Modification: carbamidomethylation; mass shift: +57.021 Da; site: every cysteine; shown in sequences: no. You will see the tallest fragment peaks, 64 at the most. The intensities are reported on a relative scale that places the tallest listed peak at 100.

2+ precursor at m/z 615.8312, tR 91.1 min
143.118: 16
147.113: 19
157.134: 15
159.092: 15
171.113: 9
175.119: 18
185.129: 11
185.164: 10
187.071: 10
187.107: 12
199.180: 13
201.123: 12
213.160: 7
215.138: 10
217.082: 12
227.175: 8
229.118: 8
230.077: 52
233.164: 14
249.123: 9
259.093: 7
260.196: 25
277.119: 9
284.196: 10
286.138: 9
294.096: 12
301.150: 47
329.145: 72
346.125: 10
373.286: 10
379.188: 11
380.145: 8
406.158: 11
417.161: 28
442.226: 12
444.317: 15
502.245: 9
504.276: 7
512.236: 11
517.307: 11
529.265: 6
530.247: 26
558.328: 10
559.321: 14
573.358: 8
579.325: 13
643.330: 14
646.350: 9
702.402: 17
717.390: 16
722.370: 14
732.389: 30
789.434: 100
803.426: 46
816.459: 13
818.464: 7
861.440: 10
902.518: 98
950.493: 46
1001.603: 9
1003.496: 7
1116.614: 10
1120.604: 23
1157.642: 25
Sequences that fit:
1. [Carbamyl]-ADVLSEEAILK | 0.99
Mods: carbamylation on the N-terminus; Theoretical neutral mass: 1229.6503 Da; Share of listed intensity explained: 52%; Protein's organism: Homo sapiens; Measured neutral mass: 1229.648 Da
Interpreted peaks:
y1 147.11
y2 260.20
y4 444.32
y5 573.36
y6 702.40
y7 789.43
y8 902.52
y10 1116.61
b2 230.08
b3 329.15
b4 442.23
b5 529.27
a3 301.15
int(AI-CO) 157.13
int(AI) 185.13
int(VL-CO) 185.16
int(IL-CO) 199.18
int(LS) 201.12
int(VL) 213.16
int(SE) 217.08
int(IL) 227.18
int(EE) 259.09
int(SEE) 346.13
int(SEEA) 417.16

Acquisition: Source organism: Homo sapiens. The sample: strain: NB4; material: cells; medium: RPMI-1640; method: label-free nanoLC-MS/MS, Q Exactive, Top10 HCD. Proteins were subjected to digestion with trypsin. Peptides were fragmented with HCD.